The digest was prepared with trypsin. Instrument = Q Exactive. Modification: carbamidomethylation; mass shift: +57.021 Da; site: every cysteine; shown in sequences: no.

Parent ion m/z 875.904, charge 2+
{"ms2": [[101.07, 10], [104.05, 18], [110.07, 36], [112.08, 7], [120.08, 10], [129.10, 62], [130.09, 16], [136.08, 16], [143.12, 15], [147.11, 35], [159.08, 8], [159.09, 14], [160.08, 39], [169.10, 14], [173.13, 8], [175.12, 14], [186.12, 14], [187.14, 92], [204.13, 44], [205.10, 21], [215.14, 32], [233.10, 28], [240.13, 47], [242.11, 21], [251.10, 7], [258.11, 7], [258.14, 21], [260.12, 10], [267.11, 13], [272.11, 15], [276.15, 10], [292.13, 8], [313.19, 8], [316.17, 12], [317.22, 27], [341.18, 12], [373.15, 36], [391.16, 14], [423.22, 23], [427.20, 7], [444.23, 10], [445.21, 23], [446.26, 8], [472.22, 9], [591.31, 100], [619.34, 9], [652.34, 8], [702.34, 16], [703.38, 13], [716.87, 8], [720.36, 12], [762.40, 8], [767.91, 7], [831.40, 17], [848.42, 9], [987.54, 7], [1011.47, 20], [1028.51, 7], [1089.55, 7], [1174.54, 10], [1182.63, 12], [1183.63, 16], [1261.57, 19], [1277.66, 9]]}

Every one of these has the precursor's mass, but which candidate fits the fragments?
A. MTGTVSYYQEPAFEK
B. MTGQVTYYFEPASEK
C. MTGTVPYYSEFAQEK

Answer: A

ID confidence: 99%
Peaks accounted for:
147.11  y1+
276.15  y2+
423.22  y3+
591.31  y5+
720.36  y6+
848.42  y7+
1011.47  y8+
1174.54  y9+
1261.57  y10+
233.10  b2+
391.16  b4+
129.10  y1-H2O+
130.09  y1-NH3+
258.14  y2-H2O+
702.34  y6-H2O+
272.11  b3-H2O+
373.15  b4-H2O+
472.22  b5-H2O+
205.10  a2+
242.11  internal TGT-H2O
260.12  internal TGT
316.17  internal PAF
445.21  internal EPAF
101.07  immonium Q
104.05  immonium M
120.08  immonium F
136.08  immonium Y